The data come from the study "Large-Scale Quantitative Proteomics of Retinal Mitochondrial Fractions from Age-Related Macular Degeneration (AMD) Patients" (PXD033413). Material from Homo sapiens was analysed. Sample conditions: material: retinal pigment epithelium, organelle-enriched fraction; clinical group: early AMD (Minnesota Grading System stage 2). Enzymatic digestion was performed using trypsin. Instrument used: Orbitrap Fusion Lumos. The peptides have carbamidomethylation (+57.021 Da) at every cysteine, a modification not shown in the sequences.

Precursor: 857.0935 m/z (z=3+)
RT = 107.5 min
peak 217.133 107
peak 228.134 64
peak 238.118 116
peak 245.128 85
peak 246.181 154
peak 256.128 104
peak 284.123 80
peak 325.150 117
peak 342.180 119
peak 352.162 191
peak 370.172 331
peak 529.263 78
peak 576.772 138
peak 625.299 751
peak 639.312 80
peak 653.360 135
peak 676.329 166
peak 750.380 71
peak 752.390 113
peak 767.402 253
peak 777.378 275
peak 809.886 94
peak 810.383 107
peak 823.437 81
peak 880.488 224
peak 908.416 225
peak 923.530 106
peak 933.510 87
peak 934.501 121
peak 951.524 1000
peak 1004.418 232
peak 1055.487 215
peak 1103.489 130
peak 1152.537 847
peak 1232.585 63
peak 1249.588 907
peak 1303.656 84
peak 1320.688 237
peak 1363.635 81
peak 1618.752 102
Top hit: KPADLQNLAPGTNPPFMTFD[Dehydrated]GEVK
Assignment confidence: more likely than not, 75%
Lower-ranked matches: KPADLQNLAPGTNPPFMTFDGE[Dehydrated]VK - less likely, 10%
Protein match: Chloride intracellular channel protein 6 (CLIC6, Q96NY7) | Position in protein: 514-537 | Organism: Homo sapiens | Precursor neutral mass: 2568.259 Da
Marked peaks (top candidate):
217.133	int. PF-CO
228.134	int. NL
245.128	int. PF
246.181	y2
256.128	y5-H2O^2+
284.123	int. PAD
342.180	int. PPF
370.172	int. PGTN
529.263	y5
576.772	y10^2+
625.299	y11^2+
639.312	int. PADLQN
653.360	b6
676.329	y6
750.380	b7-NH3
767.402	b7
777.378	y7
809.886	y15^2+
810.383	y15^2+ isotope
880.488	b8
908.416	y8
923.530	a9
933.510	b9-H2O
934.501	b9-NH3
951.524	b9
1055.487	y9
1152.537	y10
1249.588	y11
1303.656	b13-NH3
1320.688	b13
1363.635	y12
1618.752	y15